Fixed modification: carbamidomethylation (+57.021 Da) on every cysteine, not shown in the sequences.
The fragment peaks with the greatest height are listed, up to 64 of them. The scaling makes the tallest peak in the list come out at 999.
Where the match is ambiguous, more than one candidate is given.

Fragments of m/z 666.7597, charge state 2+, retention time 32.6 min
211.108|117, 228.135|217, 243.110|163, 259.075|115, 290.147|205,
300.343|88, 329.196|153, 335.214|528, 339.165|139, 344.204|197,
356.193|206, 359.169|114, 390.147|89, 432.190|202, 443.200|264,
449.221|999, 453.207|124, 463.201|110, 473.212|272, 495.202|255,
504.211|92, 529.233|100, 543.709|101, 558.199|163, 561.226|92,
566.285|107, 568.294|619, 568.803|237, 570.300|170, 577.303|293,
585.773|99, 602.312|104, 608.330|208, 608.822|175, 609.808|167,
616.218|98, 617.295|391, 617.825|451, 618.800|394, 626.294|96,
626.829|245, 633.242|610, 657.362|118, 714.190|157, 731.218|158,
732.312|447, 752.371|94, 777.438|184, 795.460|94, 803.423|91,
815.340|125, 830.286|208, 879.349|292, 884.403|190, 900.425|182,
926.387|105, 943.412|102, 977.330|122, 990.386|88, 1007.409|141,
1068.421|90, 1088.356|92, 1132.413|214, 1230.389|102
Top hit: INQM(ox)VCNS(ph)DR 99%
PTMs: oxidation on M4 and phosphorylation on S8 | Precursor error: +3.7 ppm | Matched intensity: 29% | Bond coverage: 5 of 9 | From protein: Retinoblastoma-associated protein (RB1, P06400)
Fragment assignments:
211.108|117 = b2-NH3, 228.135|217 = b2, 243.110|163 = unassigned, 259.075|115 = unassigned, 290.147|205 = y2,
300.343|88 = unassigned, 329.196|153 = unassigned, 335.214|528 = unassigned, 339.165|139 = b3-NH3, 344.204|197 = unassigned,
356.193|206 = b3, 359.169|114 = y3-H3PO4, 390.147|89 = int NQM(ox), 432.190|202 = unassigned, 443.200|264 = unassigned,
449.221|999 = unassigned, 453.207|124 = unassigned, 463.201|110 = unassigned, 473.212|272 = y4-H3PO4, 495.202|255 = unassigned,
504.211|92 = y8-H3PO4++, 529.233|100 = unassigned, 543.709|101 = unassigned, 558.199|163 = unassigned, 561.226|92 = y9-H3PO4++,
566.285|107 = unassigned, 568.294|619 = unassigned, 568.803|237 = unassigned, 570.300|170 = unassigned, 577.303|293 = unassigned,
585.773|99 = unassigned, 602.312|104 = unassigned, 608.330|208 = unassigned, 608.822|175 = unassigned, 609.808|167 = unassigned,
616.218|98 = unassigned, 617.295|391 = unassigned, 617.825|451 = unassigned, 618.800|394 = unassigned, 626.294|96 = unassigned,
626.829|245 = unassigned, 633.242|610 = y5-H3PO4, 657.362|118 = unassigned, 714.190|157 = y5-NH3, 731.218|158 = y5,
732.312|447 = y6-H3PO4, 752.371|94 = unassigned, 777.438|184 = unassigned, 795.460|94 = unassigned, 803.423|91 = unassigned,
815.340|125 = unassigned, 830.286|208 = y6, 879.349|292 = y7-H3PO4, 884.403|190 = unassigned, 900.425|182 = unassigned,
926.387|105 = unassigned, 943.412|102 = unassigned, 977.330|122 = y7, 990.386|88 = unassigned, 1007.409|141 = y8-H3PO4,
1068.421|90 = unassigned, 1088.356|92 = y8-NH3, 1132.413|214 = unassigned, 1230.389|102 = unassigned

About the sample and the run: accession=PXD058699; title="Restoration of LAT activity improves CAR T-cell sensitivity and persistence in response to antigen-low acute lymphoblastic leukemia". The sample derives from Homo sapiens. Conditions of this sample: strain: Jurkat (CD22BBz CAR clone) co-incubated with NALM6; material: cells; time: 15 min co-incubation; extract: phosphopeptides (TiO2 and Fe-NTA enrichment); fraction: high pH fraction 11. The enzyme used for digestion was trypsin. For these measurements the instrument was Q Exactive HF-X and fragmentation was done by HCD.